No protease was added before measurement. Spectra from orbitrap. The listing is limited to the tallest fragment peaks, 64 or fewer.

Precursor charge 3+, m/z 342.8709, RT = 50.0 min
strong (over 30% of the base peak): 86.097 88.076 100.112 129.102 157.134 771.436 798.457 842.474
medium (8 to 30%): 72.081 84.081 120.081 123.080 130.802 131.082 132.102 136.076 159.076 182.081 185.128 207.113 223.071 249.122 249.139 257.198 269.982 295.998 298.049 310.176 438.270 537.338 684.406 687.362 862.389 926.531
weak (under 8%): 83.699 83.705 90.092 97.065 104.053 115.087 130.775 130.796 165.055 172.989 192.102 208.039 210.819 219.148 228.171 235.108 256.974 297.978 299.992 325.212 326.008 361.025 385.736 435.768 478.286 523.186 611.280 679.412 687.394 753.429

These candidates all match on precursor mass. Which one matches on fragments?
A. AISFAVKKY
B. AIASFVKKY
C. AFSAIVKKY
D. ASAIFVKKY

Candidate B. b and y ions matched: 7 for A, 9 for B, 5 for C and 7 for D.

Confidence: confident
Fragment assignments: imm. V at 72.081 | imm. K-NH3 at 84.081 | imm. L/I at 86.097 | imm. F at 120.081 | internal-AS-CO at 131.082 | imm. Y at 136.076 | a2 at 157.134 | internal-AS at 159.076 | y1 at 182.081 | b2 at 185.128 | internal-SF-CO at 207.113 | a3 at 228.171 | internal-SF at 235.108 | internal-KK at 257.198 | y2 at 310.176 | y3 at 438.270 | y8²⁺ at 478.286 | y4 at 537.338 | y5 at 684.406 | y6-H2O at 753.429 | y6 at 771.436 | y7 at 842.474